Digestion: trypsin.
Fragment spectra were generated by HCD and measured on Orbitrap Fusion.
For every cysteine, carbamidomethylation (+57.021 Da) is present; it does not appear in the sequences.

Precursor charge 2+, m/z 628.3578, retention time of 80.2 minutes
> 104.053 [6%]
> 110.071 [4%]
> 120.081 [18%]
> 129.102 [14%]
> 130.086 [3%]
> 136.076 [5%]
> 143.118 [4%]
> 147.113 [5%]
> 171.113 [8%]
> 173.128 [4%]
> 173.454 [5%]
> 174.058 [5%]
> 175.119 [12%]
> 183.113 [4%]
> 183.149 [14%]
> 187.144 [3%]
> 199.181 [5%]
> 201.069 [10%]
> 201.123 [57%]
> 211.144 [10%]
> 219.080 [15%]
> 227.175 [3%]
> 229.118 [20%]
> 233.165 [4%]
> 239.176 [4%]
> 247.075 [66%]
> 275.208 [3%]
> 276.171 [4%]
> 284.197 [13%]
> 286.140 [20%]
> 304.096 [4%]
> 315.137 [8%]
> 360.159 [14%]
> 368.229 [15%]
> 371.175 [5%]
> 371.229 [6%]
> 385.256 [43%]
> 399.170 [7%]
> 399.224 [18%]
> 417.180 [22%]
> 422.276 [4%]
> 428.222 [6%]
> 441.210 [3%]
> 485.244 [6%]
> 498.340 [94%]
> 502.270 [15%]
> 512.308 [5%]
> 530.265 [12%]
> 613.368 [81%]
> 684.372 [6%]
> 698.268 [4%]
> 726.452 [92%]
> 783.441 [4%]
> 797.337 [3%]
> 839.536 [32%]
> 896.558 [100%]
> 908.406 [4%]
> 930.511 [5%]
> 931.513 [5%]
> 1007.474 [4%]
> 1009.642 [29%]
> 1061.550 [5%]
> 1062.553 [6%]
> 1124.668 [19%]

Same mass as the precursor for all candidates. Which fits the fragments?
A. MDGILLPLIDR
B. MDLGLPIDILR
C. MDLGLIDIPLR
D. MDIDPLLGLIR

Answer: C
A count of matched b and y ions gives 10 for A, 10 for B, 13 for C and 6 for D.

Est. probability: 0.99
Peak annotations:
- imm M, 104.053
- int. LG-CO, 143.118
- int. LG, 171.113
- y1, 175.119
- int. IP-CO, 183.149
- int. LI-CO, 199.181
- int. DL-CO, 201.123
- int. IP, 211.144
- a2, 219.080
- int. LI, 227.175
- int. DL, 229.118
- b2, 247.075
- int. LGL, 284.197
- int. DLG, 286.140
- b3, 360.159
- y3-NH3, 368.229
- y3, 385.256
- b4-H2O, 399.170
- int. DLGL, 399.224
- b4, 417.180
- y4, 498.340
- a5, 502.270
- b5, 530.265
- y5, 613.368
- y6, 726.452
- y7, 839.536
- y8, 896.558
- y9, 1009.642
- y10, 1124.668